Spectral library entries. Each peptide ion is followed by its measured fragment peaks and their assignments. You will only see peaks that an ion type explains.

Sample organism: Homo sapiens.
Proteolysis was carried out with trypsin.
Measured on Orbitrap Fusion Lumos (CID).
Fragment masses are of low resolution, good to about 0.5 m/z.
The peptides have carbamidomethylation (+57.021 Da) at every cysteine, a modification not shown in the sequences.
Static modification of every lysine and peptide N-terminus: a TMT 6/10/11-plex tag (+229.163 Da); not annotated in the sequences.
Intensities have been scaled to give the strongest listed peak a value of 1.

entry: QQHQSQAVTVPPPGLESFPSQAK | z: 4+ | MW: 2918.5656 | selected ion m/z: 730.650
# Mass | Relative intensity | label
376.24 | 0.14 | y1
377.24 | 0.03 | y1 isotope
380.33 | 0.31 | y5(2+)
447.34 | 0.19 | y2
448.29 | 0.04 | y2 isotope
497.48 | 0.04 | y7(2+)
568.99 | 0.08 | b8(2+)
575.36 | 0.05 | y3
619.37 | 0.05 | b9(2+)
662.47 | 0.08 | y4
663.41 | 0.03 | y4 isotope
669.09 | 1.00 | b10(2+)
759.45 | 0.79 | y5
760.44 | 0.31 | y5 isotope
766.11 | 0.03 | b12(2+)
792.72 | 0.14 | y13(2+)
843.10 | 0.05 | b14(2+)
899.75 | 0.06 | b15(2+)
906.46 | 0.03 | y6
964.28 | 0.07 | b16(2+)
993.53 | 0.03 | y7
998.77 | 0.27 | b17-H2O(2+)
1007.82 | 0.08 | b17(2+)
1081.36 | 0.44 | b18(2+)
1336.70 | 0.05 | b10
$$$$
Reliability: very strong

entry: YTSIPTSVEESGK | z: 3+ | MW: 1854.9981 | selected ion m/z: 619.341
# Mass | Relative intensity | label
376.28 | 0.26 | y1
377.15 | 0.02 | y1 isotope
389.79 | 0.04 | y5(2+)
415.29 | 0.02 | y2-H2O
433.30 | 0.91 | y2
434.21 | 0.07 | y2 isotope
446.81 | 0.03 | b6(2+)
481.32 | 0.08 | b7-H2O(2+)
490.27 | 0.03 | b7(2+)
502.29 | 0.03 | y3-H2O
520.31 | 0.41 | y3
521.43 | 0.05 | y3 isotope
530.88 | 0.48 | b8-H2O(2+)
539.87 | 0.20 | b8(2+)
581.81 | 0.15 | y9(2+)
595.32 | 0.04 | b9-H2O(2+)
604.40 | 0.30 | b9(2+)
631.35 | 0.07 | y4-H2O
649.37 | 0.24 | y4
650.37 | 0.03 | y4 isotope
659.86 | 0.03 | b10-H2O(2+)
668.94 | 0.42 | b10(2+)
676.40 | 0.02 | b4-H2O
694.37 | 0.60 | b4
695.38 | 0.07 | b4 isotope
703.44 | 0.08 | b11-H2O(2+)
712.47 | 1.00 | b11(2+)
731.94 | 0.26 | b12-H2O(2+)
740.97 | 0.06 | b12(2+)
760.40 | 0.09 | y5-H2O
778.39 | 0.20 | y5
779.44 | 0.03 | y5 isotope
892.44 | 0.05 | b6
961.53 | 0.05 | b7-H2O
979.51 | 0.05 | b7
1078.59 | 0.19 | b8
1079.56 | 0.04 | b8 isotope
1207.64 | 0.04 | b9
$$$$
Reliability: very strong

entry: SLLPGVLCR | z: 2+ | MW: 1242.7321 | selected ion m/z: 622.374
# Mass | Relative intensity | label
289.20 | 0.04 | a1
317.20 | 0.18 | b1
402.29 | 0.08 | a2
412.34 | 0.04 | b2-H2O
430.28 | 0.41 | b2
448.23 | 0.03 | y3
515.39 | 0.10 | a3
543.37 | 0.93 | b3
544.34 | 0.03 | b3 isotope
547.34 | 0.02 | y4
613.43 | 0.28 | parent-H2O(2+)
684.35 | 0.09 | y6-NH3
697.43 | 0.11 | b5
701.39 | 1.00 | y6
702.27 | 0.05 | y6 isotope
768.53 | 0.08 | a6
796.53 | 0.33 | b6
814.43 | 0.25 | y7
909.56 | 0.24 | b7
927.54 | 0.21 | y8
1041.60 | 0.03 | a8
1069.62 | 0.13 | b8
$$$$
Reliability: very strong

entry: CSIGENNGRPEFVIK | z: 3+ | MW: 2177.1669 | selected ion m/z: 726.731
# Mass | Relative intensity | label
376.24 | 0.31 | y1
390.14 | 0.16 | b1
477.22 | 0.17 | b2
489.38 | 0.28 | y2
562.31 | 0.08 | a3
572.34 | 0.08 | b3-H2O
588.41 | 0.21 | y3
590.28 | 0.20 | b3
609.36 | 0.99 | b9(2+)
644.89 | 0.11 | y9(2+)
647.37 | 0.11 | b4
657.76 | 0.12 | b10(2+)
701.97 | 0.56 | y10(2+)
720.92 | 0.41 | parent-H2O(3+)
735.46 | 0.40 | y4
776.37 | 0.33 | b5
795.05 | 0.43 | y12(2+)
845.49 | 0.22 | b13(2+)
851.48 | 0.15 | y13(2+)
890.42 | 0.13 | b6
894.95 | 0.48 | y14(2+)
902.13 | 0.28 | b14(2+)
961.59 | 1.00 | y6
962.64 | 0.16 | y6 isotope
1061.48 | 0.07 | b8
1200.58 | 0.19 | b9-NH3
$$$$
Reliability: very strong